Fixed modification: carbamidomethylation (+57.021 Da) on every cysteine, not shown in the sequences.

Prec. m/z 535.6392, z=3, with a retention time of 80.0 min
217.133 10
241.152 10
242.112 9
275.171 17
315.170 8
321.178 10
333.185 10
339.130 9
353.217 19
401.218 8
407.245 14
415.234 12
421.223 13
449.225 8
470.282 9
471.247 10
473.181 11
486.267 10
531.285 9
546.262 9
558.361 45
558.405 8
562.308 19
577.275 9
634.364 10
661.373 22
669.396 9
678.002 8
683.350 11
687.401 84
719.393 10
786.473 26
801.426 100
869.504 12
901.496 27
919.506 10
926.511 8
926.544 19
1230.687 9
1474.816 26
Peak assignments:
275.17,y2
558.36,y5
687.40,y6
786.47,y7
415.23,b4
562.31,b5
661.37,b6
669.40,y6-H2O
869.50,y8-H2O
801.43,b8-H2O
Peptide call: LPFGFVGTVEGIIQK, confident
Mods: none
Molecular formula: C77H121N17O20
Calculated monoisotopic mass: 1603.8974 Da
Mass error: -1.0 ppm
Share of listed intensity explained: 50%
From protein: TonB-dependent transporter Oar-like beta-barrel domain-containing protein (Fjoh_3841, A5FD66)
Position in protein: 749-763
Organism: Flavobacterium johnsoniae
Stretches of unproven order: L1-G4, G7-T8, G11-I13, Q14-K15

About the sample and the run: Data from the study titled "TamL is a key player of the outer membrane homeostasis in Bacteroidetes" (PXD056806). organism=Flavobacterium johnsoniae. Recorded for this sample: medium: CYE medium. Protease: trypsin. Spectrometer: timsTOF Pro.